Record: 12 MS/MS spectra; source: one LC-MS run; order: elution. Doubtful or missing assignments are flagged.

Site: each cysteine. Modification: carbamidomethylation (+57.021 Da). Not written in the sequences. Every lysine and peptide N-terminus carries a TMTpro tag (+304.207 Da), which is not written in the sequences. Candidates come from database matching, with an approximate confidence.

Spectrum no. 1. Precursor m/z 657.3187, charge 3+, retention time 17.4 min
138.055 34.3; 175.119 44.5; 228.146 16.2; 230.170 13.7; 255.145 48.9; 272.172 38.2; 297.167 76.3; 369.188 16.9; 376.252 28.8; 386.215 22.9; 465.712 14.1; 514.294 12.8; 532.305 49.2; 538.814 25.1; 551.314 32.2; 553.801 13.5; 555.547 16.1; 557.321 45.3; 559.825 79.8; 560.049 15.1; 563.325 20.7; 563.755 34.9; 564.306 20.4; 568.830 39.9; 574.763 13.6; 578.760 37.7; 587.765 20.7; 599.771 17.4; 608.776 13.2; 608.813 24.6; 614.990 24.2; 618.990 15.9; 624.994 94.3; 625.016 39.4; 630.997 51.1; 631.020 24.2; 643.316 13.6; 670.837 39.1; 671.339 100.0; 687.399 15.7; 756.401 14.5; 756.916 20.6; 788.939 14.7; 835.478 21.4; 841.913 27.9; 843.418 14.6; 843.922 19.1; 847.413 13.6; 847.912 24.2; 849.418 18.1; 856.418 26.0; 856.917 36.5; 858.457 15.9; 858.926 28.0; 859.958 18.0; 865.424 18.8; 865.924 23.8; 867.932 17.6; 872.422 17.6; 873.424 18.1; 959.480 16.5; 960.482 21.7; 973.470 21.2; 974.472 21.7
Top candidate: ASS[Phospho]PNRTTQQENPR
Probability: 85%
Other possibilities: AS[Phospho]SPNRTTQQENPR - 15%
The fragments leave the site open.
Theoretical neutral mass: 1968.9339 Da
Source protein: TRIO and F-actin-binding protein (TRIOBP, Q9H2D6)
Marked peaks, assuming the first: b3-98 at 532.305, y2-17 at 255.145, y1 at 175.119, y11^2+ at 670.837, y2 at 272.172, b1 at 376.252, y3 at 386.215, y8 M+1 at 974.472, y8 at 973.470, y7 M+1 at 873.424, y7 at 872.422, y3-17 at 369.188, y5 at 643.316

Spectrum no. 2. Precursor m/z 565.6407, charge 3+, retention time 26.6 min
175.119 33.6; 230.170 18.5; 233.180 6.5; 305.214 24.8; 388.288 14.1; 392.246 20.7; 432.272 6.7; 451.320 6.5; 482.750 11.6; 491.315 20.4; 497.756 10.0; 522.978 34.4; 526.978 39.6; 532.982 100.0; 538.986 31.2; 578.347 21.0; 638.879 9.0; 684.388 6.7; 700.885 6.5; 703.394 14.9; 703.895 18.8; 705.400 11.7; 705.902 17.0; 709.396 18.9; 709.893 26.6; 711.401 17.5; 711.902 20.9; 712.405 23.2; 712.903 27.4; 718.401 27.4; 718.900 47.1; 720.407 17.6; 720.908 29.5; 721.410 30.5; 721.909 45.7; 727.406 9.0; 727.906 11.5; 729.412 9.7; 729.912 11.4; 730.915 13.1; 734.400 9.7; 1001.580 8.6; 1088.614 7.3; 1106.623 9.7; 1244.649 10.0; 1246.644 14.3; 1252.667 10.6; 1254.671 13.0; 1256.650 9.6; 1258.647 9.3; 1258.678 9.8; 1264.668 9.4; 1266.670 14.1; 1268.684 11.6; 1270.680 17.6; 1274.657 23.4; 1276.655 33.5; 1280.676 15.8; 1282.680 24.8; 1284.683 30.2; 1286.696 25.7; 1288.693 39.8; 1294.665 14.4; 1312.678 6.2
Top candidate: SVSSS[Phospho]QKQR
Probability: 65%
Other possibilities: SVSS[Phospho]SQKQR - 30%
The fragments leave the site open.
Source protein: MAP/microtubule affinity-regulating kinase 3 (MARK3, P27448)
Marked peaks, assuming the first: prec-98^3+ at 532.982, y1 at 175.119, whole tag at 305.214, b3 at 578.347, b1 at 392.246, b2 at 491.315, y7-98 at 1106.623, b5-98 at 734.400, y4^2+ at 432.272

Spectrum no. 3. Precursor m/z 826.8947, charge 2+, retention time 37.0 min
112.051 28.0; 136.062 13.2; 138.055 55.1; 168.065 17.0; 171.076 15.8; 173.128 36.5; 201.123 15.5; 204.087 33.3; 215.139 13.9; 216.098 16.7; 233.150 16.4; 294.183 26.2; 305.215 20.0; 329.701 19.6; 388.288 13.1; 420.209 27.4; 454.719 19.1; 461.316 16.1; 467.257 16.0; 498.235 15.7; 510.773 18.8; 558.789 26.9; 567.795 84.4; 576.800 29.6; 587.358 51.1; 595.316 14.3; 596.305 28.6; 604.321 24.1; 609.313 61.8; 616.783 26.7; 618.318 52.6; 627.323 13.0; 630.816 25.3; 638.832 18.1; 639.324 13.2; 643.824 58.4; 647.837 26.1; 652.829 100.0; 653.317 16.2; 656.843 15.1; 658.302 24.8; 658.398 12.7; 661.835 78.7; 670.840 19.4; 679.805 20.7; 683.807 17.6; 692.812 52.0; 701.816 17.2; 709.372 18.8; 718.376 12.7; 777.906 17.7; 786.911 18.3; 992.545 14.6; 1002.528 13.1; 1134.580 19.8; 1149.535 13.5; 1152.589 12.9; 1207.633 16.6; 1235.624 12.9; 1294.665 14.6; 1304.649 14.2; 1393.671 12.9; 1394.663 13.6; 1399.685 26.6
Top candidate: RGS[Phospho]ATSSSNTSLT
Probability: 95%
Theoretical neutral mass: 1651.7739 Da
Source protein: Fibronectin type III and SPRY domain-containing protein 1 (FSD1, Q9BTV5)
Marked peaks: b9-98^2+ at 567.795, b11-98^2+ at 661.835, b10-98^2+ at 618.318, b3-98 at 587.358, b9^2+ at 616.783, b10-18^2+ at 658.302, whole tag at 305.215, b9-98 at 1134.580, b8-98^2+ at 510.773, prec-98^2+ at 777.906, b11-18^2+ at 701.816, y2 at 233.150, b1 at 461.316, b7-98^2+ at 467.257, y2-18 at 215.139, b10-98 at 1235.624, b12-98^2+ at 718.376, b4-98 at 658.398

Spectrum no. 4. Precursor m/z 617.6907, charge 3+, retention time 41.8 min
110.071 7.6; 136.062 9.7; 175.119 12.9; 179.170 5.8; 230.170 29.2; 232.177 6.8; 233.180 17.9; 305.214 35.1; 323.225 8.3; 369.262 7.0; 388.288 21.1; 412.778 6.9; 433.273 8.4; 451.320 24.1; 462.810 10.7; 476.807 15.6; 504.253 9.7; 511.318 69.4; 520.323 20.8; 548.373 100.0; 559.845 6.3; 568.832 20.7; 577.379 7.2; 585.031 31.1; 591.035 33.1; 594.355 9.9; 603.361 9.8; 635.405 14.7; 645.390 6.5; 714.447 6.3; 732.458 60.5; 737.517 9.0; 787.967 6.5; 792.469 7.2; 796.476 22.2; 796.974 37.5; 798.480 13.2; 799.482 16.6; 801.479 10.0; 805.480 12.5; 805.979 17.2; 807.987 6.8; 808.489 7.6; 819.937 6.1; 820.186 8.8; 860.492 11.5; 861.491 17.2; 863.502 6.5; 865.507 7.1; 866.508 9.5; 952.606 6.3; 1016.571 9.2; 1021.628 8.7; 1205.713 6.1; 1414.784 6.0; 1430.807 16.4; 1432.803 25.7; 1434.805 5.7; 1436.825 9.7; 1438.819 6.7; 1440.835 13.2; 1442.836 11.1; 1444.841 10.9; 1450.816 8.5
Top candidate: KSQS[Phospho]PSPK
Probability: 99%
Theoretical neutral mass: 1850.0485 Da
Source protein: Protein SCAF11 (SCAF11, Q99590)
Marked peaks: y2 at 548.373, b4-98^2+ at 511.318, y4 at 732.458, whole tag at 305.214, prec-98^3+ at 585.031, y1 at 451.320, b3^2+ at 476.807, y3 at 635.405, y5-98 at 801.479, b6-98^2+ at 603.361, y7-98 at 1016.571, b1 at 737.517, b4-98 at 1021.628, b1^2+ at 369.262, b2^2+ at 412.778, b3 at 952.606, y4-18 at 714.447, b5-98^2+ at 559.845, b6-98 at 1205.713

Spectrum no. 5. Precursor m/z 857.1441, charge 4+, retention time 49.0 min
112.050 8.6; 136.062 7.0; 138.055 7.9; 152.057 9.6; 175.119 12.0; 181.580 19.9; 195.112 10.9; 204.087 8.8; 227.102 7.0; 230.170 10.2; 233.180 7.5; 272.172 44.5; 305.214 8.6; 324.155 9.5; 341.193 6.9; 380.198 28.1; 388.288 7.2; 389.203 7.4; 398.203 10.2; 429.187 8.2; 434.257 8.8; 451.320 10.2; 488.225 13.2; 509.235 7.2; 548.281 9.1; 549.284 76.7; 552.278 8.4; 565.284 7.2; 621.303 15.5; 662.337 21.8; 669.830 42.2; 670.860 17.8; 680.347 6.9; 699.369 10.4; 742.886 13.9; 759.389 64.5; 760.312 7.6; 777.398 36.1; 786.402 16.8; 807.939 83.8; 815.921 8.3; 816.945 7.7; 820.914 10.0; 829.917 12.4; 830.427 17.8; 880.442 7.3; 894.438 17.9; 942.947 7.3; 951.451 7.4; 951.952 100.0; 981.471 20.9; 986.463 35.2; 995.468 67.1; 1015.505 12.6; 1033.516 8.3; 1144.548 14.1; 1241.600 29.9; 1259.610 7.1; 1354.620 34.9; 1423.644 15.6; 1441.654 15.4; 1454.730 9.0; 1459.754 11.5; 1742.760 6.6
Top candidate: EDPQARPLEGSSSEDSPPEGQAPPSHS[Phospho]PR
Probability: 95%
Theoretical neutral mass: 3424.5493 Da
Source protein: General transcription factor 3C polypeptide 1 (GTF3C1, Q12789)
Marked peaks: b15^2+ at 951.952, b2 at 549.284, b16^2+ at 995.468, y7-98 at 759.389, y2 at 272.172, y13-98^2+ at 669.830, b12-18^2+ at 777.398, b16-18^2+ at 986.463, y12-98 at 1241.600, y7-98^2+ at 380.198, y6-98 at 662.337, b14^2+ at 894.438, b9^2+ at 670.860, y8-98 at 830.427, b12^2+ at 786.402, y12-98^2+ at 621.303, y11-98 at 1144.548, b11^2+ at 742.886, y10-98 at 1015.505, b13^2+ at 829.917, y1 at 175.119, internal PP at 195.112, b10^2+ at 699.369, b13-18^2+ at 820.914, internal PPE at 324.155, b1 at 434.257, whole tag at 305.214, y7^2+ at 429.187, y6 at 760.312, b15-18^2+ at 942.947, y5-98 at 565.284, internal PPEGQ at 509.235, internal PE at 227.102, y3-98 at 341.193

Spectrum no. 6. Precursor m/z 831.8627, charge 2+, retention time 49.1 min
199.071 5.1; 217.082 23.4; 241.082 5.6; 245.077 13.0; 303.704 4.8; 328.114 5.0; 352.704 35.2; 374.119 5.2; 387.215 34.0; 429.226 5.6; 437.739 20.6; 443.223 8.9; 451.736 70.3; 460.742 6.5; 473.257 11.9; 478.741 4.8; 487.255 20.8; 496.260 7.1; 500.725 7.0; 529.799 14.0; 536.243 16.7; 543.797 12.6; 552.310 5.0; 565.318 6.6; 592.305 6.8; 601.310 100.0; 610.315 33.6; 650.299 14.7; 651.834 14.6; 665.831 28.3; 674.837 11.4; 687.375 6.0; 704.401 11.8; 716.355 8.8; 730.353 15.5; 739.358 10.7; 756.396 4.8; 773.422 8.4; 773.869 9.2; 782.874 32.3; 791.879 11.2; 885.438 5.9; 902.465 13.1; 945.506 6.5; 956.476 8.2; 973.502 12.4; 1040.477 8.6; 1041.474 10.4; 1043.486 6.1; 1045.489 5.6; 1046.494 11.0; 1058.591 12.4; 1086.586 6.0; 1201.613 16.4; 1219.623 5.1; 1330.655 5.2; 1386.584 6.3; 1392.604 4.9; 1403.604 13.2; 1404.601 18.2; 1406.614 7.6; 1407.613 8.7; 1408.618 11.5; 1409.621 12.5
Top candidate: ARGDS[Phospho]EALDEES
Probability: 99%
Theoretical neutral mass: 1661.7106 Da
Source protein: Hepatoma-derived growth factor-related protein 2 (HDGFL2, Q7Z4V5)
Marked peaks: b9-98^2+ at 601.310, b6-98^2+ at 451.736, prec-98^2+ at 782.874, b10-98^2+ at 665.831, y2-18 at 217.082, b7-98^2+ at 487.255, b7^2+ at 536.243, b9-98 at 1201.613, b11-98^2+ at 730.353, b9^2+ at 650.299, b6-98 at 902.465, internal DE at 245.077, b8-98^2+ at 543.797, b7-98 at 973.502, b4 at 704.401, b5-98 at 773.422, b6^2+ at 500.725, b8-98 at 1086.586, b4-17 at 687.375, internal DEE at 374.119, b10-98 at 1330.655

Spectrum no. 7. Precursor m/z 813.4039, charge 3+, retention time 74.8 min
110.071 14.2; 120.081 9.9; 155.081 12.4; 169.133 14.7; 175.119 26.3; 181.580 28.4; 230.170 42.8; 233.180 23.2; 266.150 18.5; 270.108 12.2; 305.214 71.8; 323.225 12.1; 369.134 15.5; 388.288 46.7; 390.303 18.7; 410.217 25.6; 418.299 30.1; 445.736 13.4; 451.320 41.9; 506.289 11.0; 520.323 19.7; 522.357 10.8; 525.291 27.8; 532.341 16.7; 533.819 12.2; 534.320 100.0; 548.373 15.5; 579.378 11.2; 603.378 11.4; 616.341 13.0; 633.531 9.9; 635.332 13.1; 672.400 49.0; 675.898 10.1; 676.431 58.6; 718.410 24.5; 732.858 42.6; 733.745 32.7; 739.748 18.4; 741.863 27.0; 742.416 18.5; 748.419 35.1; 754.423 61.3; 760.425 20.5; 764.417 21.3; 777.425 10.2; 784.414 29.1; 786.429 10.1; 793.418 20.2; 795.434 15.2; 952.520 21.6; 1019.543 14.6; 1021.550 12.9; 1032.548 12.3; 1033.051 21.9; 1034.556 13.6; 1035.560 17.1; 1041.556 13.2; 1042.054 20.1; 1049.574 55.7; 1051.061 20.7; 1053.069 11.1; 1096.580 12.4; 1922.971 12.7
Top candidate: LNAS[Phospho]PAAREEATS[Phospho]PGAK
Probability: 85%
Other possibilities: LNAS[Phospho]PAAREEAT[Phospho]SPGAK - 15%
The fragments leave the site open.
Theoretical neutral mass: 2437.1901 Da
Source protein: Transcription factor 20 (TCF20, Q9UGU0)
Marked peaks, assuming the first: b8-98^2+ at 534.320, whole tag at 305.214, y4 at 676.431, b4-98 at 672.400, y1 at 451.320, b1 at 418.299, y11-18^2+ at 741.863, a1 at 390.303, b2 at 532.341, b3 at 603.378, y3 at 579.378, y2 at 522.357

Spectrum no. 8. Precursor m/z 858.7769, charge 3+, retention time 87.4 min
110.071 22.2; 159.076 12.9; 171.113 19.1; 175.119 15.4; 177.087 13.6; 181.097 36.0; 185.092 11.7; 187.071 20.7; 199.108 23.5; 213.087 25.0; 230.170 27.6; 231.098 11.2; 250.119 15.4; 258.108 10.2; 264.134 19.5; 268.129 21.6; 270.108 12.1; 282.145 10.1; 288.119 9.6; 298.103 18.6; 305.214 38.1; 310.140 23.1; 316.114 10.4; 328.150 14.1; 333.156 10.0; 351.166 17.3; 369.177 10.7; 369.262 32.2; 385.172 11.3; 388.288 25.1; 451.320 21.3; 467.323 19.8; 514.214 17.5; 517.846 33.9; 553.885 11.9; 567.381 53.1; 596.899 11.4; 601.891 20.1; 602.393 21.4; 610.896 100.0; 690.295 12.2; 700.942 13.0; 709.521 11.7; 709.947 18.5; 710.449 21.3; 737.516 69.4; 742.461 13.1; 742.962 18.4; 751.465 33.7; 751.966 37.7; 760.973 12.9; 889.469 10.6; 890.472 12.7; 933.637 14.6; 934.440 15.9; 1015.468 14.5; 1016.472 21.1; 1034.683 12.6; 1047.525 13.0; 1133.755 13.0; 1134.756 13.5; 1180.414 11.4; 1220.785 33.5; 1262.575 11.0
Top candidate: KPVTVSPTT[Phospho]PTSPTEGEAS
Probability: 70%
Other possibilities: KPVTVSPT[Phospho]TPTSPTEGEAS - 15%; KPVTVSPTTPTS[Phospho]PTEGEAS - 10%
The fragments leave the site open.
Source protein: Cytoplasmic dynein 1 light intermediate chain 1 (DYNC1LI1, Q9Y6G9)
Marked peaks, assuming the first: b6^2+ at 610.896, b1 at 737.516, b5^2+ at 567.381, whole tag at 305.214, b9-98^2+ M+1 at 751.966, internal PT-18 at 181.097, b4^2+ at 517.846, b9-98^2+ at 751.465, b6 at 1220.785, b1^2+ at 369.262, internal TE-18 at 213.087, internal PT at 199.108, internal PTE-18 at 310.140, b6-18^2+ M+1 at 602.393, b8^2+ M+1 at 710.449, internal EG at 187.071, b6-18^2+ at 601.891, b3^2+ at 467.323, internal PT-28 at 171.113, internal EGE-18 at 298.103, b8^2+ at 709.947, internal PTEGE at 514.214, b3 at 933.637, internal PTE at 328.150, y2 at 177.087, b5 M+1 at 1134.756, b5 at 1133.755, b8-18^2+ at 700.942, y2-18 at 159.076, b4 at 1034.683, y7 at 690.295, a1 at 709.521, internal SP at 185.092, internal PTEG at 385.172, internal TE at 231.098, internal EGE at 316.114, internal GEA at 258.108, y3-18 at 288.119

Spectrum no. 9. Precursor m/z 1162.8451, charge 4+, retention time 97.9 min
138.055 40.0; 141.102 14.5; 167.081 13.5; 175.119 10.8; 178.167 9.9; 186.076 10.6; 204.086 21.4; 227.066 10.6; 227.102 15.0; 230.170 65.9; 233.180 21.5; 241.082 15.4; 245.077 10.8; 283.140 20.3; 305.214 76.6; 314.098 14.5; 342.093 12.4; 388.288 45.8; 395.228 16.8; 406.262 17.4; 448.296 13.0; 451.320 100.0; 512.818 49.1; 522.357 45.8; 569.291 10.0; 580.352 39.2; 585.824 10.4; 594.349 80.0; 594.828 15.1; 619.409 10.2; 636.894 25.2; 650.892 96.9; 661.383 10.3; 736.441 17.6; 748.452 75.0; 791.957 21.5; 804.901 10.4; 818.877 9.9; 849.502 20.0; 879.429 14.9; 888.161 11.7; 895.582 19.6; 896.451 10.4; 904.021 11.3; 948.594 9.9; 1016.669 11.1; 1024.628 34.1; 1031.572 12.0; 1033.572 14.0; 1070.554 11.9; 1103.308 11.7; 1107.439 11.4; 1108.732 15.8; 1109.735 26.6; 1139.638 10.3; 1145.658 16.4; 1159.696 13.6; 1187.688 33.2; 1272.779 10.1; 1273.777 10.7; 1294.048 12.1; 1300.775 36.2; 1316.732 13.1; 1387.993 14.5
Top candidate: TGKEYIPGQPPLSQSSDSS[Phospho]PTRNSEPAGLETPEAK
Probability: 30%
Other possibilities: TGKEYIPGQPPLS[Phospho]QSSDSSPTRNSEPAGLETPEAK - 10%; TGKEYIPGQPPLSQSS[Phospho]DSSPTRNSEPAGLETPEAK - 10%; TGKEYIPGQPPLSQS[Phospho]SDSSPTRNSEPAGLETPEAK - 10%
The fragments leave the site open.
Marked peaks, assuming the first: y1 at 451.320, b6^2+ at 650.892, b5^2+ at 594.349, whole tag at 305.214, y4 at 748.452, b4^2+ at 512.818, y2 at 522.357, b6 at 1300.775, b4 at 1024.628, b5 at 1187.688, b9^2+ at 791.957, internal PGQ at 283.140, y5 at 849.502, b3 at 895.582, b1 at 406.262, internal PPLS at 395.228, internal EP at 227.102, a5 at 1159.696, y10 at 1316.732, b3^2+ at 448.296, a6 M+1 at 1273.777, a6 at 1272.779, internal PAGLET at 569.291

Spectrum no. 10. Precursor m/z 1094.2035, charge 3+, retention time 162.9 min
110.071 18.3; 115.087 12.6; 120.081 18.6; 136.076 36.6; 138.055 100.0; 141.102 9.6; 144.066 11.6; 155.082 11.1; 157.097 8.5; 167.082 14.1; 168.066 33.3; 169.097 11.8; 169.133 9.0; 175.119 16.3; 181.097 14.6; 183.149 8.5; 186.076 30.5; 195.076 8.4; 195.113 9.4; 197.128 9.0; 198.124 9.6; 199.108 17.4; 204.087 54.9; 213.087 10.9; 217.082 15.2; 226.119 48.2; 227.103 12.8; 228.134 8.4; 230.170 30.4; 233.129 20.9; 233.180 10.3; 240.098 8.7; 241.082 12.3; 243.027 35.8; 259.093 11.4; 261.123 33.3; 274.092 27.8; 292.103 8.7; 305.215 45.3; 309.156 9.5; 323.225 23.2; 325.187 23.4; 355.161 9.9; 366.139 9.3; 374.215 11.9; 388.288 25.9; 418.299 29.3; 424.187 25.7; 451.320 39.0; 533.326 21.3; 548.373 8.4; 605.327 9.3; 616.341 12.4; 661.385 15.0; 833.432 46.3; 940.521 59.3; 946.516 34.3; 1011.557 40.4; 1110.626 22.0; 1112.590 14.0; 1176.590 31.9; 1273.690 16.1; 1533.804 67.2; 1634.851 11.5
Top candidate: IDQGDLM[Oxidation]T[Phospho]PQFTPYYVAPQVLEAQR
Probability: 95%
Theoretical neutral mass: 3279.5848 Da
Source protein: MAP kinase-activated protein kinase 5 (MAPKAPK5, Q8IW41)
Marked peaks: y13 at 1533.804, y8 at 940.521, b5 at 833.432, whole tag at 305.215, y9 at 1011.557, Imm-Y at 136.076, b6 at 946.516, b8-98 at 1176.590, b1 at 418.299, internal PYY at 424.187, internal PQV at 325.187, y10 at 1110.626, b2 at 533.326, Imm-F at 120.081, y1 at 175.119, y11 at 1273.690, b3 at 661.385, y5 at 616.341, y3 at 374.215, y14 at 1634.851

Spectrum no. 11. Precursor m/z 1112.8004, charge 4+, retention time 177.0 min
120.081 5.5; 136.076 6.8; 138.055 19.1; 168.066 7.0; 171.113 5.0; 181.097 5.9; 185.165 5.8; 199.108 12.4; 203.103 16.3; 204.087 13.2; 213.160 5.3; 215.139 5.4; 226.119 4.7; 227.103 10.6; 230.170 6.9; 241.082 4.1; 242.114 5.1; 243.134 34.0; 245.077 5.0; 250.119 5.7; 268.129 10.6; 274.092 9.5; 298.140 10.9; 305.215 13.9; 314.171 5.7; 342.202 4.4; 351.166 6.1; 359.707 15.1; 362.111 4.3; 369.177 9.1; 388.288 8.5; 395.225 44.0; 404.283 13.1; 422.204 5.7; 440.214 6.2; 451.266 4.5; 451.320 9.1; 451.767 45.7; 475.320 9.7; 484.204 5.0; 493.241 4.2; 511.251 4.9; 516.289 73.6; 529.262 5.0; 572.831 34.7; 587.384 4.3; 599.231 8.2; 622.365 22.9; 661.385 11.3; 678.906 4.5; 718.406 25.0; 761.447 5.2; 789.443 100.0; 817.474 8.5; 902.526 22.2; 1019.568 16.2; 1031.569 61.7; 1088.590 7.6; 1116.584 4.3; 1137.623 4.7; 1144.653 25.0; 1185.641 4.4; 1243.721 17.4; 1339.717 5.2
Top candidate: VAGEGALELVLEAAGAPTSTAAPEAGEDEGPPS[Phospho]PGKTEPS
Probability: 90%
Theoretical neutral mass: 4447.1817 Da
Source protein: DNL-type zinc finger protein (DNLZ, Q5SXM8)
Marked peaks: b6 at 789.443, b8 at 1031.569, b5 at 718.406, b9 at 1144.653, b7 at 902.526, b10 at 1243.721, y2 at 203.103, y7 at 1019.568, whole tag at 305.215, b1 at 404.283, b4 at 661.385, internal APE at 298.140, b2 at 475.320, internal AAPE at 369.177, internal PGKTE at 817.474, internal PEAGED at 599.231, y8-98 at 1088.590, internal ALE at 314.171, a6 at 761.447, y11-98 at 1339.717, internal PEAGE at 484.204, internal PTSTAA at 529.262, internal GAP at 226.119, internal ELV at 342.202, y9-98 at 1185.641, internal PPS[Phospho] at 362.111, internal PGK at 587.384

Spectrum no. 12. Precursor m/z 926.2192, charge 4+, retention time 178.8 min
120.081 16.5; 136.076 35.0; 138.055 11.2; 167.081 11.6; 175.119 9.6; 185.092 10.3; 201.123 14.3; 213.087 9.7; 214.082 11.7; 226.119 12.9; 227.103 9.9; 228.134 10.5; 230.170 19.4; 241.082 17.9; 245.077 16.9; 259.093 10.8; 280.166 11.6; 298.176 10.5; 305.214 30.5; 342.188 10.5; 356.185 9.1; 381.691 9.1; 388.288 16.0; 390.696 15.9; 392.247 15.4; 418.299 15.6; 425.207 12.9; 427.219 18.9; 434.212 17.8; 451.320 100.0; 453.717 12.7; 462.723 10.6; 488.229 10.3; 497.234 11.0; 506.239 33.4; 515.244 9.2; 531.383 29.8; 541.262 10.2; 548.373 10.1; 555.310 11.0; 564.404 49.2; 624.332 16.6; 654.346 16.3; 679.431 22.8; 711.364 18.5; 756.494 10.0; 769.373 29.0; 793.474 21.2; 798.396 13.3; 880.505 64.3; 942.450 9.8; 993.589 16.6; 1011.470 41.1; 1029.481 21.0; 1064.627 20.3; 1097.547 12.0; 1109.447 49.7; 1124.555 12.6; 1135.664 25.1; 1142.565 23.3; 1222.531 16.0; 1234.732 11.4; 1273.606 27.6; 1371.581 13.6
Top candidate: SYS[Phospho]SSSGSLMPSLENLDLSQVAAISNDLK
Probability: 80%
Other possibilities: SYSS[Phospho]SSGSLMPSLENLDLSQVAAISNDLK - 15%
The fragments leave the site open.
Source protein: Neurofilament light polypeptide (NEFL, P07196)
Marked peaks, assuming the first: y1 at 451.320, y5 at 880.505, b8-18 at 1109.447, y2 at 564.404, Imm-Y at 136.076, whole tag at 305.214, b10-98 at 1273.606, y8 at 1135.664, b9-98 at 1142.565, y3 at 679.431, y4 at 793.474, b8-98 at 1029.481, y7 at 1064.627, internal PSLE at 427.219, b4-98 at 711.364, b3-98 at 624.332, y6 at 993.589, internal PSLENL at 654.346, b9-18 at 1222.531, b1 at 392.247, internal SL at 201.123, b10 at 1371.581, b5-98 at 798.396, internal PS-18 at 167.081, internal PSL-18 at 280.166, y9 at 1234.732, b2 at 555.310, internal NL at 228.134, internal PSL at 298.176, internal PS at 185.092, internal PSLEN at 541.262, b7-98 at 942.450

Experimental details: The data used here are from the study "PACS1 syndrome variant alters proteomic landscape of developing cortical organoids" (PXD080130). The sample derives from Homo sapiens. Organoids were sonicated and digested with trypsin on S-Traps, then labelled in five TMTpro 16-plexes with a pooled reference channel. Peptides were split for high-pH reverse-phase fractionation (8 fractions) and Fe-NTA phosphopeptide enrichment (5 fractions), then analysed on an Orbitrap Fusion Lumos. Sample conditions: material: cortical organoids. Cleavage enzyme: trypsin. MS2 spectra: HCD, acquired on Orbitrap Fusion Lumos.